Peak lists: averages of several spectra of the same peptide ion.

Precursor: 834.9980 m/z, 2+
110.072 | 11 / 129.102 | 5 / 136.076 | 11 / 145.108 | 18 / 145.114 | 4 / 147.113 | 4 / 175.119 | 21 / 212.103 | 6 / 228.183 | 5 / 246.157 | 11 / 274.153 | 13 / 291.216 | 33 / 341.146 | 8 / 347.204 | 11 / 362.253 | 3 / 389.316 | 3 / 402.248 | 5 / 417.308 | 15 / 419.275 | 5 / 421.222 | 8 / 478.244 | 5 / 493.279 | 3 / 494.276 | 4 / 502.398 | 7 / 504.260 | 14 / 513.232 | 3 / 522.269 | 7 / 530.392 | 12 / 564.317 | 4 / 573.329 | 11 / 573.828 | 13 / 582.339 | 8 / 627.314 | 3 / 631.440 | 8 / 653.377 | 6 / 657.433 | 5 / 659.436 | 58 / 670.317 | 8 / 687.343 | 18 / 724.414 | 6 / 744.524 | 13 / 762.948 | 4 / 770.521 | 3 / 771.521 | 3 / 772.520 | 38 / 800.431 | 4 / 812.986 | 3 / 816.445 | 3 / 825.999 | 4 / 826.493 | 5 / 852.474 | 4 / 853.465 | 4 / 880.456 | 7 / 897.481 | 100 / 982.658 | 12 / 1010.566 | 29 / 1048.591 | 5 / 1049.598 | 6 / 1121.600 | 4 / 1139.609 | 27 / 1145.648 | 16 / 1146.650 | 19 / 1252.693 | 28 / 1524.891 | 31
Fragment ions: y1+ at 175.12, y2+ at 246.16, y3+ at 347.20, y6+ at 687.34, y7+ at 800.43, y8+ at 897.48, y9+ at 1010.57, y10+ at 1139.61, y11+ at 1252.69, b1+ at 417.31, b2+ at 530.39, b3+ at 659.44, b4+ at 772.52, b6+ at 982.66, y6-NH3+ at 670.32, y8-NH3+ at 880.46, y10-H2O+ at 1121.60, a1+ at 389.32, a2+ at 502.40, a3+ at 631.44, a4+ at 744.52, prec-H2O++ at 826.00, prec-NH3++ at 826.49, int PN at 212.10, int PNE at 341.15, int PNETA at 513.23, intact tag at 145.11
Interpretation: [iTRAQ4plex]-K[iTRAQ4plex]IEIPLPNETAR (prob. 99%)
Elemental formula: C69[13C]6H129N19[15N]2O21

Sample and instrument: Source species: Plasmodium falciparum. For these spectra the fragmentation method was HCD.